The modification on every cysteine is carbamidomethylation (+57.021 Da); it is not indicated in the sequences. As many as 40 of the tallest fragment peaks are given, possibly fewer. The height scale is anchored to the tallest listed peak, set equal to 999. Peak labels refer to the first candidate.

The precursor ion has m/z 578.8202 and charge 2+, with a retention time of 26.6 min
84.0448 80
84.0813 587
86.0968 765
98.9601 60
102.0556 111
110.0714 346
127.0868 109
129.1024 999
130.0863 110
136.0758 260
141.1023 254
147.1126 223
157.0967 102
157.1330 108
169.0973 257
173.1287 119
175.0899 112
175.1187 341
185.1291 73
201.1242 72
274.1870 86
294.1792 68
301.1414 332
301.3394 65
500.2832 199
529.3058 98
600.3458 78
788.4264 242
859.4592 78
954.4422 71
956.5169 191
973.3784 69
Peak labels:
175.1187  y1+
274.1870  y2+
529.3058  y5+
600.3458  y6+
788.4264  y8+
859.4592  y9+
956.5169  y10+
201.1242  b2+
173.1287  a2+
Possible sequences:
- TVPASTAGPTVR - high, 99%
Modified residues: none; Theoretical neutral mass: 1155.6248 Da; Precursor error: +0.9 ppm; Explained intensity: 20%; Cleavages seen: 7 of 11; Protein's organism: Dreissena polymorpha; Residues whose order the peaks leave open: T1-V2, S5-T6, G8-T10

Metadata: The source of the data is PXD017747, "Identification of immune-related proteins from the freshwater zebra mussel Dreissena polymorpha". Sample source (organism): Dreissena polymorpha. Digestion: trypsin. Mass spectrometer: Q Exactive HF.